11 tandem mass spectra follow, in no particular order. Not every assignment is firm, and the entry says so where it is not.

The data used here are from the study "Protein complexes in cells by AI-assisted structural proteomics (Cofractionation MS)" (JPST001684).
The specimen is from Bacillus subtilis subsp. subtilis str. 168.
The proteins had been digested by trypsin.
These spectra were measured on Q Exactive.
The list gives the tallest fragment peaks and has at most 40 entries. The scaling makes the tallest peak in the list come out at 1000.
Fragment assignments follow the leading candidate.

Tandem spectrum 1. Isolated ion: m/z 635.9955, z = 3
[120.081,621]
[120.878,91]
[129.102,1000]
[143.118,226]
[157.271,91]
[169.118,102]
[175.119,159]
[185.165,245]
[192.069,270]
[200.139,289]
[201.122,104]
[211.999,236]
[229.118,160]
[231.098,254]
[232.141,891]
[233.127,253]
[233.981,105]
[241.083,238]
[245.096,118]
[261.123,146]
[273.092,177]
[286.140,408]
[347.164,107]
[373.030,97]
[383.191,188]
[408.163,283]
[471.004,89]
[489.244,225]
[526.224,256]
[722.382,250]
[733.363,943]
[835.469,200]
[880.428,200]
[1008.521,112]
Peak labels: {"y1 +R": 175.119, "y2 +G": 232.141, "y3 +N[+0.9840]": 347.164, "y5 +AA": 489.244, "y7 +PF": 733.363, "y8 +F": 880.428, "y9 +K": 1008.521, "b2-H2O": 241.083, "a2": 231.098, "int AK": 200.139, "int LD-CO": 201.122, "int LD": 229.118, "int GLD": 286.140, "immonium F": 120.081}
Rank 1: EEGLDIVAAKFPFAAN[+0.9840]GR
Match probability: 0.90
Could also be: none close
Calculated mass: 1904.9632 Da
Precursor error: +0.8 ppm
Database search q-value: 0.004

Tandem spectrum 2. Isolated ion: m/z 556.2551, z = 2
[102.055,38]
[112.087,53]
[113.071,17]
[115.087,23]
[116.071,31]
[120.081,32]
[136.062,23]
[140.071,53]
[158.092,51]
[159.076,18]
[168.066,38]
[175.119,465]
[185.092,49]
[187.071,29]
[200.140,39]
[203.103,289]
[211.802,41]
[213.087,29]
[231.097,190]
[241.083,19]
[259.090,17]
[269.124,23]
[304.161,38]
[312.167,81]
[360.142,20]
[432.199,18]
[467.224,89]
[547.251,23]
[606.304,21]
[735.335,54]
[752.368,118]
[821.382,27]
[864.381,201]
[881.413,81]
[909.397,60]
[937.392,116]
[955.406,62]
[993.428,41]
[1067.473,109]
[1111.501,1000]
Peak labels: {"y1 +R": 175.119, "y2 +E": 304.161, "y3 +Y": 467.224, "y4(2+) +R": 312.167, "y5 +E": 752.368, "y6 +E": 881.413, "b2 +TE": 231.097, "b3 +E": 360.142, "b7": 937.392, "y1-NH3": 158.092, "y4-NH3": 606.304, "y5-NH3": 735.335, "y6-NH3": 864.381, "y6-H2O(2+)": 432.199, "y7-NH3": 993.428, "b2-H2O": 213.087, "a2": 203.103, "a7": 909.397, "precursor-H2O(2+)": 547.251, "precursor": 1111.501, "int EE-H2O": 241.083, "int EE": 259.090, "immonium E": 102.055, "immonium R-NH3": 112.087}
Rank 1: TEEERYER
Match probability: 0.99
Could also be: none close
Calculated mass: 1110.4942 Da
Precursor error: +1.3 ppm
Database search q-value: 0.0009

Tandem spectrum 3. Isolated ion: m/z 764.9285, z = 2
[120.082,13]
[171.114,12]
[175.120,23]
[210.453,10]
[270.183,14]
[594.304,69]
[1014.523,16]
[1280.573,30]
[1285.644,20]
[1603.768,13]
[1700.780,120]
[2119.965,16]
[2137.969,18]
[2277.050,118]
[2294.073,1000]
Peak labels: none
Rank 1: no peptide assigned

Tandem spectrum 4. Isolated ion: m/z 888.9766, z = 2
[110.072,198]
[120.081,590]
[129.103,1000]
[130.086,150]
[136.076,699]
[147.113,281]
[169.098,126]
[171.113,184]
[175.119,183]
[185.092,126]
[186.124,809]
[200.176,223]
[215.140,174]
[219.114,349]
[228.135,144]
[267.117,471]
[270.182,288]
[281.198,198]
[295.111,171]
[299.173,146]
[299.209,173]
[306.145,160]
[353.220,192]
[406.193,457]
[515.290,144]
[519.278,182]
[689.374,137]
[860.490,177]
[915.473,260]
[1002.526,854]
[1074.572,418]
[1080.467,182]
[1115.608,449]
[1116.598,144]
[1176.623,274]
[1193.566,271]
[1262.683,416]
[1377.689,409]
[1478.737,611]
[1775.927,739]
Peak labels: {"y1 +R": 175.119, "y9": 1002.526, "y10 +L": 1115.608, "y11 +F": 1262.683, "y12 +D": 1377.689, "y13 +T": 1478.737, "b2 +GK": 186.124, "b3 +I": 299.209, "b5 +TD": 515.290, "b2-NH3": 169.098, "b3-H2O": 281.198, "immonium F": 120.081}
Rank 1: GKITDFLSE[+14.0157]NAEVIAR
Match probability: 0.40
Could also be: GKITDFLSENAE[+14.0157]VIAR (prob. 0.40)

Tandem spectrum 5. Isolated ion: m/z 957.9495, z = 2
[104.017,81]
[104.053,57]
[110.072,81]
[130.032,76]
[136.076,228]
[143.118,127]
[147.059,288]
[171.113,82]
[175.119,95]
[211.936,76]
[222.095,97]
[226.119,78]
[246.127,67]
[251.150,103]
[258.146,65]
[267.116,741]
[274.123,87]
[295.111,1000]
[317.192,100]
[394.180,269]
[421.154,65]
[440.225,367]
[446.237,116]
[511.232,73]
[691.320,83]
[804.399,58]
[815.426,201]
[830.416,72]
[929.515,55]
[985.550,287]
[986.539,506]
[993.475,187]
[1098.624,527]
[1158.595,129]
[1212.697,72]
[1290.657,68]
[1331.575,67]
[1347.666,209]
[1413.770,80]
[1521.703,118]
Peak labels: {"y4": 440.225, "y7 +NYI": 830.416, "y8 +Y": 993.475, "y11 +PTV": 1290.657, "y12 +G": 1347.666, "y13 +C[+71.0371]": 1521.703, "b2 +MY": 295.111, "b3 +V": 394.180, "a2": 267.116, "int IG-CO": 143.118, "int IG": 171.113, "int VC[+71.0371]-CO": 246.127, "int IH": 251.150, "int VC[+71.0371]": 274.123, "immonium M": 104.053, "immonium H": 110.072, "immonium Y": 136.076}
Rank 1: MYVC[+71.0371]GPTVYNYIHIGN
Match probability: 0.90
Could also be: none close

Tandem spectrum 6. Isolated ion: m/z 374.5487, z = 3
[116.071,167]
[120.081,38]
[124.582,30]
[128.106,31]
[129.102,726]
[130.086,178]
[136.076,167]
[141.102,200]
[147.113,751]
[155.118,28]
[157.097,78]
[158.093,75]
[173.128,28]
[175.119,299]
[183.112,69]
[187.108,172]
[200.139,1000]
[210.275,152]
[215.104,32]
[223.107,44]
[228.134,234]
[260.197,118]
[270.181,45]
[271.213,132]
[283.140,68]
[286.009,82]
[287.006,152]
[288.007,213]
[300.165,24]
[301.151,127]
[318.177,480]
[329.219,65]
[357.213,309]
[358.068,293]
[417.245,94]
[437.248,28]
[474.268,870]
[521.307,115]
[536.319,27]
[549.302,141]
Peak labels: {"y1 +R": 175.119, "y2 +E[+14.0157]": 318.177, "y3 +V": 417.245, "y4 +G": 474.268, "b3 +KIS": 329.219, "b5 +YG": 549.302, "y1-NH3": 158.093, "y2-H2O": 300.165, "y2-NH3": 301.151, "a5": 521.307, "immonium Y": 136.076}
Rank 1: KISYGVGVE[+14.0157]R
Match probability: 0.90
Could also be: none close
Calculated mass: 1120.6241 Da
Precursor error: +0.2 ppm
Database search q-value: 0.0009

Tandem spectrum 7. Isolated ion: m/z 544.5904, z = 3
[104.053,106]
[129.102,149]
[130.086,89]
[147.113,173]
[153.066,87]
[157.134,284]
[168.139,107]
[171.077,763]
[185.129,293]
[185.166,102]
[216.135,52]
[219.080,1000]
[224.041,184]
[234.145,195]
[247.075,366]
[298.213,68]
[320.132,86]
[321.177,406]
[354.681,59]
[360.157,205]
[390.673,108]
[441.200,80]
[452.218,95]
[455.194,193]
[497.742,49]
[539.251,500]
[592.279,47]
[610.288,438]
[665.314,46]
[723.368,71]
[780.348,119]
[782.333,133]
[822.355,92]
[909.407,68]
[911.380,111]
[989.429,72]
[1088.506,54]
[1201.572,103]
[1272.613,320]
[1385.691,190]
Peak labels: {"y1 +K": 147.113, "y2 +S": 234.145, "y3 +S": 321.177, "y4 +M": 452.218, "y5 +S": 539.251, "y6 +A": 610.288, "y7 +L": 723.368, "y9 +D[+21.9819]E": 989.429, "y10 +V": 1088.506, "y11 +L": 1201.572, "y12 +A": 1272.613, "y13 +L": 1385.691, "b2 +DM": 247.075, "b3 +L": 360.157, "b7": 780.348, "b8 +E": 909.407, "y1-H2O": 129.102, "y1-NH3": 130.086, "y2-H2O": 216.135, "y6-H2O": 592.279, "a2": 219.080, "int LA-CO": 157.134, "int LA": 185.129, "int LAL": 298.213, "immonium M": 104.053}
Rank 1: DMLALVDELASMSSK with a sodium ion in place of a proton (+21.982 Da); the site is not settled
Match probability: 0.90
Could also be: none close

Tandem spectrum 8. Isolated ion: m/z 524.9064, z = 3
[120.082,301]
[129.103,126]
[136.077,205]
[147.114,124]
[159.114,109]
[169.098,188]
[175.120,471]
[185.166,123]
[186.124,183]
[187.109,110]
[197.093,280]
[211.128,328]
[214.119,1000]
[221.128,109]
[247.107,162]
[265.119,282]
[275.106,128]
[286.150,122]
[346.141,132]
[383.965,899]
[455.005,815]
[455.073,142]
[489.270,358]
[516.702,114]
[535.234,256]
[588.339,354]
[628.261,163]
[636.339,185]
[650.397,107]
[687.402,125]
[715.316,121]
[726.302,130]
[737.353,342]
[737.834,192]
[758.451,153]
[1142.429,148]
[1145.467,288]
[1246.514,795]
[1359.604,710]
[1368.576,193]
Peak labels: {"y1 +R": 175.120, "y4 +C[+71.0371]GE": 535.234, "y8(2+)": 516.702, "y9 +L": 1145.467, "y10 +T": 1246.514, "y11 +I": 1359.604, "b2 +VN": 214.119, "y2-H2O": 286.150, "b2-NH3": 197.093, "a2": 186.124}
Rank 1: VNITLAC[+71.0371]TEC[+71.0371]GER with a sodium ion in place of a proton (+21.982 Da) (unlocalised)
Match probability: 0.40
Could also be: none close

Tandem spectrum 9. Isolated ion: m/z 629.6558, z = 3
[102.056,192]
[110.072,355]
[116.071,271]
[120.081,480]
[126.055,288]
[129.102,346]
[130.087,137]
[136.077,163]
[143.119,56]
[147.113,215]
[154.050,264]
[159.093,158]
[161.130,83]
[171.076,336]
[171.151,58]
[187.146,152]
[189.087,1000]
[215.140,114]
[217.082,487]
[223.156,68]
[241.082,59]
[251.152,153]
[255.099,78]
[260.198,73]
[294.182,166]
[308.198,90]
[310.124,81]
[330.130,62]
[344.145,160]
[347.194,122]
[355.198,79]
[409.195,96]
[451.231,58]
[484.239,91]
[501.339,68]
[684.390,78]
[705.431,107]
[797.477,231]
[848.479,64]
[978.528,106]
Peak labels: {"y1 +K": 147.113, "y2 +F": 294.182, "y7": 978.528, "b2 +SE": 217.082, "y1-H2O": 129.102, "y1-NH3": 130.087, "a2": 189.087, "int IH-CO": 223.156, "int IH": 251.152, "int EEA": 330.130, "int EAIH": 451.231, "immonium E": 102.056, "immonium H": 110.072, "immonium F": 120.081, "immonium W": 159.093}
Rank 1: SEEEAIHLLWEE[+14.0157]IFK
Match probability: 0.20
Could also be: SEEEAIHLLWE[+14.0157]EIFK (prob. 0.20)

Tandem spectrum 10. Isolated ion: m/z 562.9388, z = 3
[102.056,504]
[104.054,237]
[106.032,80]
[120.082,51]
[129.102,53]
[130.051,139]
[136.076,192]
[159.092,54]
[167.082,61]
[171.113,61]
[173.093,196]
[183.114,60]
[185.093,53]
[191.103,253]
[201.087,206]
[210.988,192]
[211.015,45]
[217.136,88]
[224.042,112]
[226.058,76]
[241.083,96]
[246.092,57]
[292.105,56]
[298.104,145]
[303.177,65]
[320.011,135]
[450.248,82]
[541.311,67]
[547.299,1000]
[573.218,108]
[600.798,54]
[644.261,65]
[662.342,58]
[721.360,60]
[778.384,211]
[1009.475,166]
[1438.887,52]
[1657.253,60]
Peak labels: {"y3 +GAR": 303.177, "y4 +F": 450.248, "y5 +P": 547.299, "y11(2+)": 600.798, "y13(2+) +QL": 721.360, "y14(2+) +N": 778.384, "b2 +MN": 246.092, "immonium M": 104.054, "immonium F": 120.082}
Rank 1: MNQLRDN[-17.0265]GIDPFGAR
Match probability: 0.35
Could also be: none close

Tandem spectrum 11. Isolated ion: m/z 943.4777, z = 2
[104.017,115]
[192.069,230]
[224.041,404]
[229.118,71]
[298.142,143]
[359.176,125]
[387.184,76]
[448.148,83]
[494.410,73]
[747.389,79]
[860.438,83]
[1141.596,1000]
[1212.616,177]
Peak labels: {"y8": 860.438, "y11 +PAL": 1141.596, "y12 +A": 1212.616, "b4": 387.184, "int ID": 229.118, "int C[+71.0371]LA": 359.176}
Rank 1: TGIDC[+71.0371]LAPALGSVH[+15.9949]GPYK
Match probability: 0.20
Could also be: TGIDC[+71.0371]LAPALGSVHGP[+15.9949]YK (prob. 0.15)